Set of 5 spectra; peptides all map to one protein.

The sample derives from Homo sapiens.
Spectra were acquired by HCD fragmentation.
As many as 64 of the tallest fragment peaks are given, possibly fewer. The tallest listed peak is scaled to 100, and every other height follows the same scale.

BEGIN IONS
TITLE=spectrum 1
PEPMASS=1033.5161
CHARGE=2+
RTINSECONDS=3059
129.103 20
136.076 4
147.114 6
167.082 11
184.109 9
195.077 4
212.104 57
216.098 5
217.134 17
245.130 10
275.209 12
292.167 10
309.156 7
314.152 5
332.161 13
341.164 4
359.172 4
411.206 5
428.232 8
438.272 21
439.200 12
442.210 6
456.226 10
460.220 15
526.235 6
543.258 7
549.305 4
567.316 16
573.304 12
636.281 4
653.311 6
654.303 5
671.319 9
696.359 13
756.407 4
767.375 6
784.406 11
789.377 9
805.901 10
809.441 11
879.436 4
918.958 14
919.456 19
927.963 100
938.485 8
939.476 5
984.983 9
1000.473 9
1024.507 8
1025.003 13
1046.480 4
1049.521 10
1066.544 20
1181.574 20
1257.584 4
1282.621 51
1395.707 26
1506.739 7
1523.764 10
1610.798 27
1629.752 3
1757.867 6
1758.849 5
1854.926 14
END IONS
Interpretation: PNPFSQLTDQELEEYKK (firm, 99%)
Fragment annotation:
m/z 129.103: y1-H2O
m/z 136.076: immonium Y
m/z 147.114: y1
m/z 184.109: a2
m/z 195.077: b2-NH3
m/z 212.104: b2
m/z 216.098: int SQ
m/z 217.134: int PF-CO
m/z 245.130: int PF
m/z 275.209: y2
m/z 292.167: int YK
m/z 309.156: b3
m/z 314.152: int PFS-H2O
m/z 332.161: int PFS
m/z 359.172: int NPF
m/z 428.232: a4
m/z 438.272: y3
m/z 439.200: b4-NH3
m/z 456.226: b4
m/z 460.220: int PFSQ
m/z 526.235: b5-NH3
m/z 543.258: b5
m/z 549.305: y4-H2O
m/z 567.316: y4
m/z 573.304: int PFSQL
m/z 653.311: b6-H2O
m/z 671.319: b6
m/z 696.359: y5
m/z 756.407: a7
m/z 767.375: b7-NH3
m/z 784.406: b7
m/z 805.901: y13++
m/z 809.441: y6
m/z 879.436: y14++
m/z 918.958: y15-H2O++
m/z 919.456: y15-NH3++
m/z 927.963: y15++
m/z 938.485: y7
m/z 984.983: y16++
m/z 1000.473: b9
m/z 1024.507: precursor-H2O++
m/z 1025.003: precursor-NH3++
m/z 1049.521: y8-NH3
m/z 1066.544: y8
m/z 1181.574: y9
m/z 1257.584: b11
m/z 1282.621: y10
m/z 1395.707: y11
m/z 1506.739: y12-NH3
m/z 1523.764: y12
m/z 1610.798: y13
m/z 1757.867: y14
m/z 1854.926: y15

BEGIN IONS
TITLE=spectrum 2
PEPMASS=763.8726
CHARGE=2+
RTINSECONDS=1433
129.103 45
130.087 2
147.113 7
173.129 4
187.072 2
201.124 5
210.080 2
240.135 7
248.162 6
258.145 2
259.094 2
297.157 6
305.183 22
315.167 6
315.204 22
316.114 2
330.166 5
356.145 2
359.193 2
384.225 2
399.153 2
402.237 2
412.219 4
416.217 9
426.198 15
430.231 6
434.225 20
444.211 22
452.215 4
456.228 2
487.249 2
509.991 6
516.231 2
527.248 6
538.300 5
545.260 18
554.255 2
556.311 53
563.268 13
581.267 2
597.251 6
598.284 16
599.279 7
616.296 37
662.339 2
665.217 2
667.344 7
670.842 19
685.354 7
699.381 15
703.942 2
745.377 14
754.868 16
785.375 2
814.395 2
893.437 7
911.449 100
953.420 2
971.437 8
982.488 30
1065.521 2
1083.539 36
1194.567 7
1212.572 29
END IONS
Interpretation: GEKETAPEEPGSPAK (firm, 99%)
Fragment annotation:
m/z 129.103: y1-H2O
m/z 130.087: y1-NH3
m/z 147.113: y1
m/z 187.072: b2
m/z 201.124: y2-NH3
m/z 240.135: int EK-H2O
m/z 258.145: int EK
m/z 259.094: int EE
m/z 297.157: b3-H2O
m/z 315.167: b3
m/z 315.204: y3
m/z 356.145: int PEE
m/z 359.193: int KET
m/z 384.225: y4-H2O
m/z 402.237: y4
m/z 416.217: a4
m/z 426.198: b4-H2O
m/z 430.231: int KETA
m/z 444.211: b4
m/z 456.228: y9++
m/z 527.248: b5-H2O
m/z 538.300: y6-H2O
m/z 545.260: b5
m/z 554.255: b11-H2O++
m/z 556.311: y6
m/z 597.251: int PEEPGS
m/z 598.284: b6-H2O
m/z 616.296: b6
m/z 667.344: y7-H2O
m/z 670.842: y13++
m/z 685.354: y7
m/z 754.868: precursor-H2O++
m/z 814.395: y8
m/z 893.437: y9-H2O
m/z 911.449: y9
m/z 953.420: b9-H2O
m/z 971.437: b9
m/z 982.488: y10
m/z 1065.521: y11-H2O
m/z 1083.539: y11
m/z 1194.567: y12-H2O
m/z 1212.572: y12

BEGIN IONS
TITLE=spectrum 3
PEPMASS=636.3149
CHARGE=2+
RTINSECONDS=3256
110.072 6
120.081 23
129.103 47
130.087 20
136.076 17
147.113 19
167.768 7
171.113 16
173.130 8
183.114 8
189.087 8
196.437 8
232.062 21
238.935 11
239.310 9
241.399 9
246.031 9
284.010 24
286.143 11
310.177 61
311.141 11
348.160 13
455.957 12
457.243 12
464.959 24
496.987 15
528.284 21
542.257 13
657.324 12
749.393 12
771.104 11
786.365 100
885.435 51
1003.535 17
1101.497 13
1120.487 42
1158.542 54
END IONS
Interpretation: LGDTVEEAFYK (firm, 99%)
Fragment annotation:
m/z 120.081: immonium F
m/z 129.103: y1-H2O
m/z 130.087: y1-NH3
m/z 136.076: immonium Y
m/z 147.113: y1
m/z 171.113: b2
m/z 286.143: b3
m/z 310.177: y2
m/z 311.141: int FY
m/z 457.243: y3
m/z 528.284: y4
m/z 542.257: y9-H2O++
m/z 657.324: y5
m/z 786.365: y6
m/z 885.435: y7
m/z 1101.497: y9
m/z 1158.542: y10

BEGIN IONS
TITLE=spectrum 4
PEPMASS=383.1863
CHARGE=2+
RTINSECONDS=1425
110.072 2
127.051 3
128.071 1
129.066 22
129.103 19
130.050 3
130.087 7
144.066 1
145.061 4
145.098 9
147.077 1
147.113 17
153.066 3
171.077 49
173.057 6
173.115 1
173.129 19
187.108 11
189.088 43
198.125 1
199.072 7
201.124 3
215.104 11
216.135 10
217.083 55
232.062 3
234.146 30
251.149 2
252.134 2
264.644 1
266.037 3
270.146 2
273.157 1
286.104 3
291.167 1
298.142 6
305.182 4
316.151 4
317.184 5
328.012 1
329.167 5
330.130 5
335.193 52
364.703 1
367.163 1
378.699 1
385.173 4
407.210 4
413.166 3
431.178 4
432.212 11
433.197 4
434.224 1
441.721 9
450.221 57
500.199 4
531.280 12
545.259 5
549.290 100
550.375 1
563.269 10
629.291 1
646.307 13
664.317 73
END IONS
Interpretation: TDVDTSK (firm, 99%)
Fragment annotation:
m/z 129.103: y1-H2O
m/z 130.087: y1-NH3
m/z 147.113: y1
m/z 187.108: int DV-CO
m/z 189.088: a2
m/z 199.072: b2-H2O
m/z 215.104: int DV
m/z 216.135: y2-H2O
m/z 217.083: b2
m/z 234.146: y2
m/z 298.142: b3-H2O
m/z 316.151: b3
m/z 317.184: y3-H2O
m/z 330.130: int DVD
m/z 335.193: y3
m/z 413.166: b4-H2O
m/z 431.178: b4
m/z 432.212: y4-H2O
m/z 433.197: y4-NH3
m/z 450.221: y4
m/z 531.280: y5-H2O
m/z 549.290: y5
m/z 646.307: y6-H2O
m/z 664.317: y6

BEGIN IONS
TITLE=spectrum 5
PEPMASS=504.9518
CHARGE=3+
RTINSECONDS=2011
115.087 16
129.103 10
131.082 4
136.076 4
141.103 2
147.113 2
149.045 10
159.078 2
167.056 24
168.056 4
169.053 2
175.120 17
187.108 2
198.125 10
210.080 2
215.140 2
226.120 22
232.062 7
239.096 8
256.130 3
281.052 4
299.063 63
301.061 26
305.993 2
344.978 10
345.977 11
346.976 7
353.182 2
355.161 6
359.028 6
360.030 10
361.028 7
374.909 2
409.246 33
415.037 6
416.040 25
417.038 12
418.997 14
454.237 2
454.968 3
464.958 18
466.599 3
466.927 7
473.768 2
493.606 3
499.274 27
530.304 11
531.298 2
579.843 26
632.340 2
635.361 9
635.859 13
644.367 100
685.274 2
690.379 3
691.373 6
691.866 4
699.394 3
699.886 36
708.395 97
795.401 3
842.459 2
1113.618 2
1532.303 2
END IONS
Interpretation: PQEVLEMRNKIR (firm, 99%)
Fragment annotation:
m/z 175.120: y1
m/z 198.125: a2
m/z 226.120: b2
m/z 355.161: b3
m/z 409.246: y6++
m/z 473.768: y7++
m/z 499.274: precursor-NH3+++
m/z 579.843: y9++
m/z 635.361: y10-H2O++
m/z 635.859: y10-NH3++
m/z 644.367: y10++
m/z 699.394: y11-H2O++
m/z 699.886: y11-NH3++
m/z 708.395: y11++

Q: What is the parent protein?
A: Beta-adducin (ADD2, P35612).

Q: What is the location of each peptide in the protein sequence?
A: LGDTVEEAFYK (295-305), PQEVLEMRNKIR (492-503), PNPFSQLTDQELEEYKK (554-570), GEKETAPEEPGSPAK (581-595), TDVDTSK (675-681).

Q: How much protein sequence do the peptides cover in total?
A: Coverage by residue: 62 of 726 (9%).